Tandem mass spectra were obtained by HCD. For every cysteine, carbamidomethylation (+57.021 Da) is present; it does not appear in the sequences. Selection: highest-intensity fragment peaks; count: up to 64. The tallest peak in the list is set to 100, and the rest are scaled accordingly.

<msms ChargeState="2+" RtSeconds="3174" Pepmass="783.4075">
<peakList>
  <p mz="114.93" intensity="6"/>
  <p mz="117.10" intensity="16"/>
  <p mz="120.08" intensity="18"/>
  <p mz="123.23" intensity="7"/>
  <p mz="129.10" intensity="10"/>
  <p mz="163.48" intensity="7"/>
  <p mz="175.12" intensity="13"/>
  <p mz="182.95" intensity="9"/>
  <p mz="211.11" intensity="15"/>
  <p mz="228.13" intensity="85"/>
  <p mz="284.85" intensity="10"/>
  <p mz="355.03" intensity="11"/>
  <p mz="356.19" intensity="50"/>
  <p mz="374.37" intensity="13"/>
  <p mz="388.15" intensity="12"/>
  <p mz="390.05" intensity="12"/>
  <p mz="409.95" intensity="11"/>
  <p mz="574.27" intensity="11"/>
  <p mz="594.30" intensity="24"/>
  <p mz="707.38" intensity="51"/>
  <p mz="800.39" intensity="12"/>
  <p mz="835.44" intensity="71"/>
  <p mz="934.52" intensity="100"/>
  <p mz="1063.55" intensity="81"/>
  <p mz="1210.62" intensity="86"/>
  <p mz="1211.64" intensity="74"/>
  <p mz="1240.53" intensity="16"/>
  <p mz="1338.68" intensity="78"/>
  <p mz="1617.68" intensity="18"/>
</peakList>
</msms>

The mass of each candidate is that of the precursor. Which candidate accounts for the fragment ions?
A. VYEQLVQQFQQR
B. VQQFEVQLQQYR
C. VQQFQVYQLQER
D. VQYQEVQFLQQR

Option B.

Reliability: confident, 99%
Marked peaks:
  120.08 imm F
  175.12 y1
  211.11 b2-NH3
  228.13 b2
  356.19 b3
  594.30 y4
  707.38 y5
  835.44 y6
  934.52 y7
  1063.55 y8
  1210.62 y9
  1338.68 y10